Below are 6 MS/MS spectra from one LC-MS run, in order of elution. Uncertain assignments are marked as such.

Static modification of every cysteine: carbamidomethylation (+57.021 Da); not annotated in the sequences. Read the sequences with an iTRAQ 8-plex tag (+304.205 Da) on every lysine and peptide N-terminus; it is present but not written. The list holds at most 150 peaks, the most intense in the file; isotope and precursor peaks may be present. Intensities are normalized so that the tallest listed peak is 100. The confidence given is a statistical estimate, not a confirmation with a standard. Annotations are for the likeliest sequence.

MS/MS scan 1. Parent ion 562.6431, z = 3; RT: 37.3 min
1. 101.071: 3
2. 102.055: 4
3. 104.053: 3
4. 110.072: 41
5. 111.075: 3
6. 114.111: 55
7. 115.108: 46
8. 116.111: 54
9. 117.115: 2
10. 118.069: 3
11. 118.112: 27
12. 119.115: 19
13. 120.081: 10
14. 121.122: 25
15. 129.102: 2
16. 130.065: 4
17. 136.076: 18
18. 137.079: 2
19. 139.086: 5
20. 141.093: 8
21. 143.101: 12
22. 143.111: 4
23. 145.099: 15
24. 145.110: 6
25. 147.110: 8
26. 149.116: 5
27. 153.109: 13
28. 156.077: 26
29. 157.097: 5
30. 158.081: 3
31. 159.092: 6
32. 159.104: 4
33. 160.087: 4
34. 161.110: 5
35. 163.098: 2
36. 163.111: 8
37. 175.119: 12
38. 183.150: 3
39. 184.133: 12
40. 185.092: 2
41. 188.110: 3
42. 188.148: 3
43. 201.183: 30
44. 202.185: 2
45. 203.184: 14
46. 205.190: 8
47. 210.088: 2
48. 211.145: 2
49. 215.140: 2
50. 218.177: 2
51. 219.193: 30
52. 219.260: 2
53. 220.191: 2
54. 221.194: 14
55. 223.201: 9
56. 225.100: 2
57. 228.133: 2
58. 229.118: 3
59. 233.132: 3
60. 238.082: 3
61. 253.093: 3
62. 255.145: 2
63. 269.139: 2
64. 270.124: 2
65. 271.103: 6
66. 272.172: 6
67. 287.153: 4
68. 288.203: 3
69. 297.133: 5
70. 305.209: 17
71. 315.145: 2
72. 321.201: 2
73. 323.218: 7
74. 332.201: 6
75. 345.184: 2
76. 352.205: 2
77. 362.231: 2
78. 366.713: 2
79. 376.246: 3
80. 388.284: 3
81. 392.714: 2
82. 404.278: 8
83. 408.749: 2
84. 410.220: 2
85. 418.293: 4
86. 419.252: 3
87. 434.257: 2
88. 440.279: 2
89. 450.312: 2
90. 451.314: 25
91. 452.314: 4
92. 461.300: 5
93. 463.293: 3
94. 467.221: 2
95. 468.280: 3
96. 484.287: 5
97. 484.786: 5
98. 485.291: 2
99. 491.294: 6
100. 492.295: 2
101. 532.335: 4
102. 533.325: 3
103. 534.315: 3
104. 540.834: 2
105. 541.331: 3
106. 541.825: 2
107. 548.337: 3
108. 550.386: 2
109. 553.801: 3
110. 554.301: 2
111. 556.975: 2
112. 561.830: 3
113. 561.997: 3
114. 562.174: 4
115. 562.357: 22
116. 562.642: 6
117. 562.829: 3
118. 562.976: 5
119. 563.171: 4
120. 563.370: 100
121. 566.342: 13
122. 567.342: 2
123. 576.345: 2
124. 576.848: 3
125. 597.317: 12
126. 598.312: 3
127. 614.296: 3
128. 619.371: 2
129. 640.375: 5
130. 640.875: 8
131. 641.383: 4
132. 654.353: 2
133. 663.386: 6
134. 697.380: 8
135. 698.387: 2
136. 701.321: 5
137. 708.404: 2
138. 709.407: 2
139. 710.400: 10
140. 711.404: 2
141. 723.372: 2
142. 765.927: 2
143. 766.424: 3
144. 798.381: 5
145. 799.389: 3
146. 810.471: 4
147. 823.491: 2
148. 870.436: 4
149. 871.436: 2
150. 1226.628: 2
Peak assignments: 156.077 -> y1 | 271.103 -> y2 | 352.205 -> y3^2 | 408.749 -> y4^2 | 598.312 -> y7^2 | 491.294 -> b1 | 654.353 -> b2 | 870.436 -> b4 | 708.404 -> b6^2 | 765.927 -> b7^2 | 253.093 -> y2-18 | 723.372 -> b3-18 | 463.293 -> a1 | 556.975 -> precursor-17^3 | 562.642 -> precursor^3 | 102.055 -> imm. E | 110.072 -> imm. H | 136.076 -> imm. Y | 159.092 -> imm. W | 114.111 -> reporter | 115.108 -> reporter | 116.111 -> reporter | 117.115 -> reporter | 118.112 -> reporter | 119.115 -> reporter | 121.122 -> reporter | 111.075 -> imm. H iso1 | 137.079 -> imm. Y iso1 | 492.295 -> b1 iso1 | 562.976 -> precursor^3 iso1 | 766.424 -> b7^2 iso1 | 871.436 -> b4 iso1
Candidates, best first:
- WYSEIKDH, weak, 50%
- none of these, weak, 50%
Observed mass: 1684.907 Da

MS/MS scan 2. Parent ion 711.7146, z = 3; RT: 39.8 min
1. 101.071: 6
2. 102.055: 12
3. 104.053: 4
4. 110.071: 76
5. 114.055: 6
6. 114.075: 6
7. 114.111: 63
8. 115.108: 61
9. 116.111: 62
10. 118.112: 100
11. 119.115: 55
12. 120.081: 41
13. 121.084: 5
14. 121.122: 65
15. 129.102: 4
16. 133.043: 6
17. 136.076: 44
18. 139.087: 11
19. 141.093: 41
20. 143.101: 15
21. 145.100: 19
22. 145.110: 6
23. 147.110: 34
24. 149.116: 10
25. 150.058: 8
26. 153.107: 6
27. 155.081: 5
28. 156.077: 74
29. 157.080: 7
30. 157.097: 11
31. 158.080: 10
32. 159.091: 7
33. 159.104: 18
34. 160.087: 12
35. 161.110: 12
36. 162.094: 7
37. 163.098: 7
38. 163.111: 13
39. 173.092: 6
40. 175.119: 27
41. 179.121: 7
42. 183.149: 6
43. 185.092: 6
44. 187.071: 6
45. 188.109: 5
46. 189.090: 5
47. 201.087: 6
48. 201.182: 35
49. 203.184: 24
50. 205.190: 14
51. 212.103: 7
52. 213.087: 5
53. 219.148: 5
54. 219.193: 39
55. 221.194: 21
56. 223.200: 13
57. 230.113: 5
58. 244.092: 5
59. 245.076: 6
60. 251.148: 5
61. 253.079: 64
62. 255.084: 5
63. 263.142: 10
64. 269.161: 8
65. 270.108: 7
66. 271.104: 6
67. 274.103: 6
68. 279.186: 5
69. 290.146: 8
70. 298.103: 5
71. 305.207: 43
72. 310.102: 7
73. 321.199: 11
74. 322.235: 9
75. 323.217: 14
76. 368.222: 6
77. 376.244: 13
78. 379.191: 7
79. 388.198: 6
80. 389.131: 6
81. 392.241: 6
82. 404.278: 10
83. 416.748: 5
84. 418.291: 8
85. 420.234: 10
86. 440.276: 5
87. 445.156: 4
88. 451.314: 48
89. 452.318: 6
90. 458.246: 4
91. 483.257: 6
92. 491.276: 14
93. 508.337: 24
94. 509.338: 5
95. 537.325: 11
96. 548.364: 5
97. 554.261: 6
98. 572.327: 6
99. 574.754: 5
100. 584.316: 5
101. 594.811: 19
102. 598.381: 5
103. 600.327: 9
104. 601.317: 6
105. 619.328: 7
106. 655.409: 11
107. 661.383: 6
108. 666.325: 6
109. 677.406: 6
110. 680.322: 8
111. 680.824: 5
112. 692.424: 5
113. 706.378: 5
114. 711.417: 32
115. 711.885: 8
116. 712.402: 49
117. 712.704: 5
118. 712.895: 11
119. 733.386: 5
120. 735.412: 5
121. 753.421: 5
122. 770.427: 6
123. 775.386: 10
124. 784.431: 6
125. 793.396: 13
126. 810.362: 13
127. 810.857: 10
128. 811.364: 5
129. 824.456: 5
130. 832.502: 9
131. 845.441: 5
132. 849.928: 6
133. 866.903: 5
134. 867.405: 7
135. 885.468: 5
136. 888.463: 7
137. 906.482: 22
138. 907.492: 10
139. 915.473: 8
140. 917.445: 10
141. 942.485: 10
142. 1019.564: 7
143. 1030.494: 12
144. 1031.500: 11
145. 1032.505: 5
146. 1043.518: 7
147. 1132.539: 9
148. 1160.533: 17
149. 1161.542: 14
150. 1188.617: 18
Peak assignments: 451.314 -> y1 | 508.337 -> y2 | 655.409 -> y3 | 770.427 -> y4 | 885.468 -> y5 | 942.485 -> y6 | 1043.518 -> y7 | 376.244 -> b1 | 491.276 -> b2 | 619.328 -> b3 | 706.378 -> b4 | 793.396 -> b5 | 906.482 -> b6 | 1019.564 -> b7 | 601.317 -> b3-18 | 775.386 -> b5-18 | 888.463 -> b6-18 | 101.071 -> imm. Q | 114.111 -> reporter | 115.108 -> reporter | 116.111 -> reporter | 118.112 -> reporter | 119.115 -> reporter | 121.122 -> reporter | 452.318 -> y1 iso1 | 509.338 -> y2 iso1 | 907.492 -> b6 iso1
Candidates, best first:
- AN(deam)QSSLLATGDDFGK, strong, 90%
Cleavages seen: 14 of 14 | From protein: Echinoderm microtubule-associated protein-like 1 (C7M84_007343, A0A3R7QC40) | Location: 817-831 | Observed mass: 2132.122 Da | Stretches of unproven order: none

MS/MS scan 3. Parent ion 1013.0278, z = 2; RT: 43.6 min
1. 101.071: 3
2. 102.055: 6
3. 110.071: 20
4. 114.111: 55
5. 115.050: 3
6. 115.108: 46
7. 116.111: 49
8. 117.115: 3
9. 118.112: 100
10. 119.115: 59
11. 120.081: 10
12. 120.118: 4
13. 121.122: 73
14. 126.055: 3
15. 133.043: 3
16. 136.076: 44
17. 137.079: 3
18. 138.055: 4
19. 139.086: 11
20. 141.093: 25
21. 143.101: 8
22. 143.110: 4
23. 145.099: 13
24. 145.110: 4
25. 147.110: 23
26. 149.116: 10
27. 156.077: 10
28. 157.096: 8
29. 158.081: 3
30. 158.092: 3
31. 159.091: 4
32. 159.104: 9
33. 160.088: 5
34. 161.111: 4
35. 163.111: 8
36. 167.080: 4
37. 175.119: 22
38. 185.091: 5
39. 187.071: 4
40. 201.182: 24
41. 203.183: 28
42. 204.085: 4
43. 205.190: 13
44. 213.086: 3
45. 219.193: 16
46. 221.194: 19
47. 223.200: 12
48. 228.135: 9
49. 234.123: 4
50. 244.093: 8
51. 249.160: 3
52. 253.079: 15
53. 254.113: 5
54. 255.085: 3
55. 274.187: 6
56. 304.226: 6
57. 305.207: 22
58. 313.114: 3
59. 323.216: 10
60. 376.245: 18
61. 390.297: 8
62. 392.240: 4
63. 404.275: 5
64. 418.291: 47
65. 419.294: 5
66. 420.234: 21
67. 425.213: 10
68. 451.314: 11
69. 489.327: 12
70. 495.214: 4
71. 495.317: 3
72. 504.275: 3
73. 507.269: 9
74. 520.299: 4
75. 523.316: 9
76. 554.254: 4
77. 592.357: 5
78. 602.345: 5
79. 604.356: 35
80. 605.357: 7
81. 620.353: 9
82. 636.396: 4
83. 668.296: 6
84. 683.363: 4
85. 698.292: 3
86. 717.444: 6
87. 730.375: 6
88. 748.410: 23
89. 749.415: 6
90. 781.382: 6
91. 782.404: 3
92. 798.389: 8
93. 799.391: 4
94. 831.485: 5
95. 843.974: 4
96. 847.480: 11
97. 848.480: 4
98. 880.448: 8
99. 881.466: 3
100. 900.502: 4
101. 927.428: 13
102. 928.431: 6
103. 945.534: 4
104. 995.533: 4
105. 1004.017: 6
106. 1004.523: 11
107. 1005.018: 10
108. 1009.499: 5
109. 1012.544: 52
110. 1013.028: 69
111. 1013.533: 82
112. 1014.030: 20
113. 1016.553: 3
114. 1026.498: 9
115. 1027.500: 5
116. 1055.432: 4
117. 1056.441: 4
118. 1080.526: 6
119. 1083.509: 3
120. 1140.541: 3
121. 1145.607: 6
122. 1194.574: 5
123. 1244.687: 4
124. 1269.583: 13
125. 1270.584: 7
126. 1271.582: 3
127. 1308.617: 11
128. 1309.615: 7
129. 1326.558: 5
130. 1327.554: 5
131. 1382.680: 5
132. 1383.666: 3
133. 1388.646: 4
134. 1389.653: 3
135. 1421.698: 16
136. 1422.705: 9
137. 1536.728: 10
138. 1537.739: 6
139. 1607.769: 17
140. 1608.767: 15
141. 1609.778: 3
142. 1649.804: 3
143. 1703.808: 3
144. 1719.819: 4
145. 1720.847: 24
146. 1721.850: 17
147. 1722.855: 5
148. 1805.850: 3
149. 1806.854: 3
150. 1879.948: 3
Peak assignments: 175.119 -> y1 | 425.213 -> y3 | 554.254 -> y4 | 668.296 -> y5 | 781.382 -> y6 | 880.448 -> y7 | 1009.499 -> y8 | 1080.526 -> y9 | 1194.574 -> y10 | 1308.617 -> y11 | 1421.698 -> y12 | 1536.728 -> y13 | 1607.769 -> y14 | 418.291 -> b1 | 489.327 -> b2 | 604.356 -> b3 | 717.444 -> b4 | 831.485 -> b5 | 945.534 -> b6 | 1016.553 -> b7 | 1145.607 -> b8 | 1244.687 -> b9 | 158.092 -> y1-17 | 390.297 -> a1 | 1004.017 -> precursor-18^2 | 1004.523 -> precursor-17^2 | 1013.028 -> precursor^2 | 102.055 -> imm. E | 136.076 -> imm. Y | 114.111 -> reporter | 115.108 -> reporter | 116.111 -> reporter | 117.115 -> reporter | 118.112 -> reporter | 119.115 -> reporter | 120.118 -> reporter | 121.122 -> reporter | 137.079 -> imm. Y iso1 | 419.294 -> b1 iso1 | 605.357 -> b3 iso1 | 1005.018 -> precursor-17^2 iso1 | 1013.533 -> precursor^2 iso1 | 1014.030 -> precursor^2 iso2 | 1309.615 -> y11 iso1 | 1422.705 -> y12 iso1 | 1537.739 -> y13 iso1 | 1608.767 -> y14 iso1 | 1609.778 -> y14 iso2
Candidates, best first:
- LADINNAEVINESYR, very strong, 99%
Cleavages seen: 13 of 14 | From protein: Palmitoyl-protein thioesterase 1 (C7M84_011269, A0A423T1T1) | Location: 69-83 | Observed mass: 2024.041 Da | Specificity: one end was not made by the enzyme | Stretches of unproven order: S13-Y14

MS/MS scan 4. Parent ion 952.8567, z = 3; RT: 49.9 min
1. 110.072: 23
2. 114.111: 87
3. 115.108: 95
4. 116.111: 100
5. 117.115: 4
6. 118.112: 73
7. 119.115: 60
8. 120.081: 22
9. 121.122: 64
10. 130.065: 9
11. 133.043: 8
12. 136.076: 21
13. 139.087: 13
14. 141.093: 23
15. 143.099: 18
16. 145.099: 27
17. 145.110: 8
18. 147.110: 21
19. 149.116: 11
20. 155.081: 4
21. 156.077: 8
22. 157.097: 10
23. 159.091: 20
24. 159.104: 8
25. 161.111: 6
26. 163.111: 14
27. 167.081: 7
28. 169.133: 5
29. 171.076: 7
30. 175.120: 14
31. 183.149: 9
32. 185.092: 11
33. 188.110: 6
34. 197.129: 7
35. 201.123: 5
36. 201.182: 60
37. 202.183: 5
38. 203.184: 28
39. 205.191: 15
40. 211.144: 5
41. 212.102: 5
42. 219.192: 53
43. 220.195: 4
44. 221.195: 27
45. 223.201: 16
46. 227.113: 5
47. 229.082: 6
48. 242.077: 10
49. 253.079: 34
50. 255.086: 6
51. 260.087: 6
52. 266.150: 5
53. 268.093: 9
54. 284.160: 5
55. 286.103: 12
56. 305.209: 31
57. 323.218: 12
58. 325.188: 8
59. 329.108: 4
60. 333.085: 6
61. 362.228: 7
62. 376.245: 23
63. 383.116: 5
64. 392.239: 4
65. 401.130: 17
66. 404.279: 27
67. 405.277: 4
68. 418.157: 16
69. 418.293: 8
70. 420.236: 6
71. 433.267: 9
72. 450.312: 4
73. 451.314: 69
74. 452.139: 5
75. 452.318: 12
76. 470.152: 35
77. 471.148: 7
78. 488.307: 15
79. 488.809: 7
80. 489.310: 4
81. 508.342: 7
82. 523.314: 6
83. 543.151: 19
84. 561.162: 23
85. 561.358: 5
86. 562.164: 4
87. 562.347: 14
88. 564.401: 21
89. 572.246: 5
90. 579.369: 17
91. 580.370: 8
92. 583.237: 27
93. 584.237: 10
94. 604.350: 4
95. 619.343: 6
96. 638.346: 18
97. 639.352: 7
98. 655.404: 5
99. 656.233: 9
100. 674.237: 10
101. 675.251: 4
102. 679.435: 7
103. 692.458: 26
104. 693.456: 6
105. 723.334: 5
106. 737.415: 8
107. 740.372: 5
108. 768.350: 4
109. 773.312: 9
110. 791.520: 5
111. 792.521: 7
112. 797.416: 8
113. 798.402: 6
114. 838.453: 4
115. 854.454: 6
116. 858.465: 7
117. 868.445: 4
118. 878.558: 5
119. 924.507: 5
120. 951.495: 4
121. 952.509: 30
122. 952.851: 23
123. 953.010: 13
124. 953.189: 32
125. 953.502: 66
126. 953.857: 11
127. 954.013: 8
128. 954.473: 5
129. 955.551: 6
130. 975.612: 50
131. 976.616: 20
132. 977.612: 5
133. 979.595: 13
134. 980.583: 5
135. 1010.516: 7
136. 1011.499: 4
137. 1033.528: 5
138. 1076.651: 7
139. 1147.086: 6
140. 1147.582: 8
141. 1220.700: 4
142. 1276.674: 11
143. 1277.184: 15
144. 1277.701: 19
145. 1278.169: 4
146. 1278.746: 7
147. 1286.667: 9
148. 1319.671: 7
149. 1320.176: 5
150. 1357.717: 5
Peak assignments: 451.314 -> y1 | 564.401 -> y2 | 679.435 -> y3 | 792.521 -> y4 | 376.245 -> b1 | 523.314 -> b2 | 638.346 -> b3 | 737.415 -> b4 | 838.453 -> b5 | 1010.516 -> b7 | 858.465 -> b11^2 | 1147.086 -> b15^2 | 136.076 -> imm. Y | 159.091 -> imm. W | 114.111 -> reporter | 115.108 -> reporter | 116.111 -> reporter | 117.115 -> reporter | 118.112 -> reporter | 119.115 -> reporter | 121.122 -> reporter | 452.318 -> y1 iso1 | 639.352 -> b3 iso1 | 1147.582 -> b15^2 iso1
Candidates, best first:
- AFDVTGDESGKWYLDLK, very strong, 99%
Cleavages seen: 11 of 16 | From protein: SCP2 domain-containing protein (C7M84_020311, A0A3R7MHG5) | Location: 39-55 | Observed mass: 2855.548 Da | Specificity: one end was not made by the enzyme | Stretches of unproven order: G6-D7, E8-K11, W12-Y13

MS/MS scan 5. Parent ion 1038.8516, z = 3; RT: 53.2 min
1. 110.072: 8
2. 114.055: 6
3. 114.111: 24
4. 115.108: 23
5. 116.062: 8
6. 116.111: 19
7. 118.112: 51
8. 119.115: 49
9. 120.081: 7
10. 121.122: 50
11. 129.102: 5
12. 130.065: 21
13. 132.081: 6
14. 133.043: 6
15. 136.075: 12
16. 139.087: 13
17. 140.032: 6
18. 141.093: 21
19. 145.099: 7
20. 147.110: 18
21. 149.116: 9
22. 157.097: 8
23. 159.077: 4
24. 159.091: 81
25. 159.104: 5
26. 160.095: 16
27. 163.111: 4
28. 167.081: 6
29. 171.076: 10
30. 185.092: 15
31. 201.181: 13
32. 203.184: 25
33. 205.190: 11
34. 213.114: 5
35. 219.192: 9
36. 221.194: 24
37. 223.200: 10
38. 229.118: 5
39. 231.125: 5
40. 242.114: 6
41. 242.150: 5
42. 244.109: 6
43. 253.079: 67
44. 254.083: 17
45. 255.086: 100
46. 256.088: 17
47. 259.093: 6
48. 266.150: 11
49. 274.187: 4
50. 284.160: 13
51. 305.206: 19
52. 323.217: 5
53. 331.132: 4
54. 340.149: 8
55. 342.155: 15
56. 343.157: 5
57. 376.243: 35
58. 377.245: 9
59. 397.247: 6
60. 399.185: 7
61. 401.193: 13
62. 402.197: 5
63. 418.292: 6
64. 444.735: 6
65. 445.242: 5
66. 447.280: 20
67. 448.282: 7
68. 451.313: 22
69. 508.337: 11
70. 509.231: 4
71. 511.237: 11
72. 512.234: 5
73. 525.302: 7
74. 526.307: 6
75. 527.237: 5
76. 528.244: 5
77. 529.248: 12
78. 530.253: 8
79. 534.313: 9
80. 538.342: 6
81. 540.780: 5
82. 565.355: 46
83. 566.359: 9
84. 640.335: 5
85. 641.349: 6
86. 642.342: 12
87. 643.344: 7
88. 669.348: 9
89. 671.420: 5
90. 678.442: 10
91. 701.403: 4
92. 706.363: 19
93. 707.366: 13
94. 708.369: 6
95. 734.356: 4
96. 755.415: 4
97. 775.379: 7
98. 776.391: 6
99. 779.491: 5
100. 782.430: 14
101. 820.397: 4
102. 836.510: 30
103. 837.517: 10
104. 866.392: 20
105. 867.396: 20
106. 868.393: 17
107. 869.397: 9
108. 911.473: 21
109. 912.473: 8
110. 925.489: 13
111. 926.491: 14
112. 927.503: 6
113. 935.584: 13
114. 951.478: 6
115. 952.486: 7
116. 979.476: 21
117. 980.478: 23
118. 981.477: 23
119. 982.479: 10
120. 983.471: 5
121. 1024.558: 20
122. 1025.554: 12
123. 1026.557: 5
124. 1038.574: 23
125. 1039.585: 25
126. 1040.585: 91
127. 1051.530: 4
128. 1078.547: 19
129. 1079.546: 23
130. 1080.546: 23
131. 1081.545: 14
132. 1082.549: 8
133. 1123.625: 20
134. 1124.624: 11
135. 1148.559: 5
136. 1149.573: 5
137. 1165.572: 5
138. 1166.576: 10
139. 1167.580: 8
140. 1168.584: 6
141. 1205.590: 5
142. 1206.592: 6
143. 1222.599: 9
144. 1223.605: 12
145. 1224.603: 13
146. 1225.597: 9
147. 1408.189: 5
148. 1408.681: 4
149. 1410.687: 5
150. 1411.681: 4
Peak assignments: 451.313 -> y1 | 508.337 -> y2 | 565.355 -> y3 | 678.442 -> y4 | 779.491 -> y5 | 836.510 -> y6 | 935.584 -> y7 | 1223.605 -> y20^2 | 669.348 -> b3 | 782.430 -> b4 | 911.473 -> b5 | 1024.558 -> b6 | 1123.625 -> b7 | 641.349 -> a3 | 133.043 -> imm. C(cam) | 136.075 -> imm. Y | 159.091 -> imm. W | 114.111 -> reporter | 115.108 -> reporter | 116.111 -> reporter | 118.112 -> reporter | 119.115 -> reporter | 121.122 -> reporter | 160.095 -> imm. W iso1 | 566.359 -> y3 iso1 | 837.517 -> y6 iso1 | 912.473 -> b5 iso1 | 1025.554 -> b6 iso1 | 1026.557 -> b6 iso2 | 1124.624 -> b7 iso1
Candidates, best first:
- SNYIEIVSNDSGCWSYVGTIGGK, very strong, 99%
Cleavages seen: 12 of 22 | Observed mass: 3113.533 Da | Specificity: one end was not made by the enzyme | Stretches of unproven order: S1-Y3, S8-Y16

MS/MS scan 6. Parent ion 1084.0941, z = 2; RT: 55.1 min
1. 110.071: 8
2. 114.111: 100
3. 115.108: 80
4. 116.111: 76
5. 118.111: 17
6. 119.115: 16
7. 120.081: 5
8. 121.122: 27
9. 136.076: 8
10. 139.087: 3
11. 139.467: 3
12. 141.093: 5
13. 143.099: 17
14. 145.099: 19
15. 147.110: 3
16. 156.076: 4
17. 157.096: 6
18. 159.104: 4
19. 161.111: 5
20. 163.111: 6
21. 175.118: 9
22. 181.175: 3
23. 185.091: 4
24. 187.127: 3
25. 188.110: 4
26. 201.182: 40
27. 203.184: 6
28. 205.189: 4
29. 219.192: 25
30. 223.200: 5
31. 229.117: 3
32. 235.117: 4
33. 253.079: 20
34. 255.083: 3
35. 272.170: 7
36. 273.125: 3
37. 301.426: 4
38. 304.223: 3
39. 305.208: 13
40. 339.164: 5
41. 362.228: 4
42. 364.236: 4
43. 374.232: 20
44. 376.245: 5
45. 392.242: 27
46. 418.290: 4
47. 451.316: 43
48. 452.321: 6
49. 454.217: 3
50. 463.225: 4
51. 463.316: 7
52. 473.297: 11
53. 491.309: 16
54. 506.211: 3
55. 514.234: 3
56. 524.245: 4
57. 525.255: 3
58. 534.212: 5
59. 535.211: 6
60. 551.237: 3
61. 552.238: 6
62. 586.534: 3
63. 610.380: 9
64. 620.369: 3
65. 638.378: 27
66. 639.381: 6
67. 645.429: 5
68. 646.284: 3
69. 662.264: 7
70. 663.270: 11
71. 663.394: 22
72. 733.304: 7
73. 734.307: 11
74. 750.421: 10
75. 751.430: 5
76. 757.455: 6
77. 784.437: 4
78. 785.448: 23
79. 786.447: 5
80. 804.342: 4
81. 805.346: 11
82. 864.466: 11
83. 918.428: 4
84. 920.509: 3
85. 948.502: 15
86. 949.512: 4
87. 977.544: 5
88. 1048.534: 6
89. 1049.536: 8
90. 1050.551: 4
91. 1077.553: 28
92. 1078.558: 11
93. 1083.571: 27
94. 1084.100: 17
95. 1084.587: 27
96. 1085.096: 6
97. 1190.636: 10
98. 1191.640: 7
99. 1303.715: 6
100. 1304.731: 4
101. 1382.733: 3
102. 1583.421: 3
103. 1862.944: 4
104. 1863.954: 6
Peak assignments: 451.316 -> y1 | 663.394 -> y3 | 750.421 -> y4 | 864.466 -> y5 | 977.544 -> y6 | 1382.733 -> y9 | 392.242 -> b1 | 491.309 -> b2 | 638.378 -> b3 | 785.448 -> b4 | 948.502 -> b5 | 1077.553 -> b6 | 1190.636 -> b7 | 1303.715 -> b8 | 473.297 -> b2-18 | 620.369 -> b3-18 | 463.316 -> a2 | 610.380 -> a3 | 920.509 -> a5 | 136.076 -> imm. Y | 305.208 -> tag ion | 114.111 -> reporter | 115.108 -> reporter | 116.111 -> reporter | 118.111 -> reporter | 119.115 -> reporter | 121.122 -> reporter | 452.321 -> y1 iso1 | 639.381 -> b3 iso1 | 751.430 -> y4 iso1 | 786.447 -> b4 iso1 | 949.512 -> b5 iso1 | 1078.558 -> b6 iso1 | 1191.640 -> b7 iso1
Candidates, best first:
- SVFFYEILNSPDK, very strong, 99%
Cleavages seen: 11 of 12 | From protein: 14-3-3 protein zeta (C7M84_000361, A0A423TWV0) | Location: 176-188 | Observed mass: 2166.174 Da | Specificity: one end was not made by the enzyme | Stretches of unproven order: P11-D12

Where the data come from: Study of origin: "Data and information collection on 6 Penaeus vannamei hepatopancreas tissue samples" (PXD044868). The sample was sourced from Penaeus vannamei. Protease used: trypsin. Measured on Q Exactive HF.